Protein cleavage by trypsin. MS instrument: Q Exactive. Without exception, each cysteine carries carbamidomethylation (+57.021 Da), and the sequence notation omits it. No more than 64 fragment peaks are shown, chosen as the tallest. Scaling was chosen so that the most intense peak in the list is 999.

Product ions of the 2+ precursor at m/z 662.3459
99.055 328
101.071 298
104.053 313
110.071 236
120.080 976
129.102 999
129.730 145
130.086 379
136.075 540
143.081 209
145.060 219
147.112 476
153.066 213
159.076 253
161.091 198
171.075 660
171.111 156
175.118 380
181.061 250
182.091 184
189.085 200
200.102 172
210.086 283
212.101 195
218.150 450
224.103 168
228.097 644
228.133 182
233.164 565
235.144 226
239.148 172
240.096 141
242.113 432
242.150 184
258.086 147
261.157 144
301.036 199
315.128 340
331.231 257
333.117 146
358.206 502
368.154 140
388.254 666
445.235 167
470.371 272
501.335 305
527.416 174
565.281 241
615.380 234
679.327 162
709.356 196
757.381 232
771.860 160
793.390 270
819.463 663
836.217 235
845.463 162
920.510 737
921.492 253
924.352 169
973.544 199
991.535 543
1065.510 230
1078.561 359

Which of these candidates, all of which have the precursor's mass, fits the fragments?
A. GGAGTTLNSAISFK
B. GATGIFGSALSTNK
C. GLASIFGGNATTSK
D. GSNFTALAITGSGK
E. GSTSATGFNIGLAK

The peptide is GSTSATGFNIGLAK (E).

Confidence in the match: confident, 99%
Marked peaks: 120.080 -> imm. F, 129.102 -> y1-H2O, 130.086 -> y1-NH3, 145.060 -> b2, 147.112 -> y1, 218.150 -> y2, 228.097 -> b3-H2O, 242.150 -> int GLA, 315.128 -> b4-H2O, 331.231 -> y3, 388.254 -> y4, 501.335 -> y5, 615.380 -> y6, 819.463 -> y8, 920.510 -> y9, 973.544 -> y10-H2O